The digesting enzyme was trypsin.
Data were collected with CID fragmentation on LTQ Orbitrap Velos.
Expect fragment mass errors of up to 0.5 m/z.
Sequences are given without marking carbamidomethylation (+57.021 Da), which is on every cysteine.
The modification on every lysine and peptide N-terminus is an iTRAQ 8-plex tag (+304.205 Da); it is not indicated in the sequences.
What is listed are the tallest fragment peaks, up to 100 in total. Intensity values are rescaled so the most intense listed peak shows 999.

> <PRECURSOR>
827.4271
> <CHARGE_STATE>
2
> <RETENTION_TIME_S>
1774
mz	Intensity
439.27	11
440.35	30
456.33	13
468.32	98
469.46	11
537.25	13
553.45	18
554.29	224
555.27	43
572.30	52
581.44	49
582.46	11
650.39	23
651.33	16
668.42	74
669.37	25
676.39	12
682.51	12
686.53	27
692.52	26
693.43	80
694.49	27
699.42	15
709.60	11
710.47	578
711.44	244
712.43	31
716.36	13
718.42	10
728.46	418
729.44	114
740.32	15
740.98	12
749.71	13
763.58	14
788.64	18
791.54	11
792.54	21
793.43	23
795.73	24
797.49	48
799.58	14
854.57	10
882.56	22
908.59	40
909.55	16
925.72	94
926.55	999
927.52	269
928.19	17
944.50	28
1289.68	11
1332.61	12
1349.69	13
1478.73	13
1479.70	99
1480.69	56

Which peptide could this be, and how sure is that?
YIETDPANRDR
Match confidence: 99%

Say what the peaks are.
y6 728.46
y8 944.50
b1 468.32
b2 581.44
b3 710.47
b5 926.55
b10 1479.70
b3-H2O 692.52
b3-NH3 693.43
b4-H2O 793.43
b5-H2O 908.59
a1 440.35
b1 isotope 469.46
b2 isotope 582.46
b3-NH3 isotope 694.49
y6 isotope 729.44
b5-H2O isotope 909.55
b10 isotope 1480.69